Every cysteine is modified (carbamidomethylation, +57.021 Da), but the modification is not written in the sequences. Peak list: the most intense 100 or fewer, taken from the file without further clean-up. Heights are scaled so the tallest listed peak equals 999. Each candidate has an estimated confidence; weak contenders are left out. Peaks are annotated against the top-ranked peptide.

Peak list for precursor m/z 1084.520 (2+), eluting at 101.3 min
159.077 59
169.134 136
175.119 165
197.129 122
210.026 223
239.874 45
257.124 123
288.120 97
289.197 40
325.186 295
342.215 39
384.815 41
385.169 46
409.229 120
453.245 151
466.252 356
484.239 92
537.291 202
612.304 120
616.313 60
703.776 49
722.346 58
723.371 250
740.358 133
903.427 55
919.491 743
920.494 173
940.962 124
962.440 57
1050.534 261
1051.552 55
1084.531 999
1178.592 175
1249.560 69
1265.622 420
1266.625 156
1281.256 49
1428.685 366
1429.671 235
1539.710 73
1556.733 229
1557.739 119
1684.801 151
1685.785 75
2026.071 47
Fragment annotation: 175.119 [y1], 409.229 [y3], 466.252 [y4], 537.291 [y5], 723.371 [y6], 919.491 [y8], 1050.534 [y9], 1178.592 [y10], 1265.622 [y11], 1428.685 [y12], 1556.733 [y13], 1684.801 [y14], 940.962 [y16++], 159.077 [b2], 288.120 [b3], 385.169 [b4], 484.239 [b5], 612.304 [b6], 740.358 [b7], 903.427 [b8], 1249.560 [b11], 1539.710 [y13-NH3], 722.346 [b7-H2O], 169.134 [int PV-CO], 197.129 [int PV], 257.124 [int QQ], 325.186 [int PVQ], 453.245 [int PVQQ], 616.313 [int PVQQY], 920.494 [y8 13C], 1266.625 [y11 13C], 1557.739 [y13 13C]
ID: TGEPVQQYSQMPVWAGPHR
ID confidence: 99%
Molecular formula: C96H142N28O28S
Explained intensity: 74%
Backbone bonds with an ion: 15 of 18
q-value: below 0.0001
Source protein: Chromosome passenger complex (CPC) protein INCENP N terminal (LtaPh_3539500, A0A640KUY9)
Protein's organism: Leishmania tarentolae
Precursor neutral mass: 2167.025 Da
Order taken from the database: T1-G2, P12-V13, P17-H18

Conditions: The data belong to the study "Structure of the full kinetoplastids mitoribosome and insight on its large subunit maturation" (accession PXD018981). Species in the dataset: Leishmania tarentolae and Trypanosoma cruzi cruzi. Protease for the digest: trypsin. Setup: Q Exactive, HCD.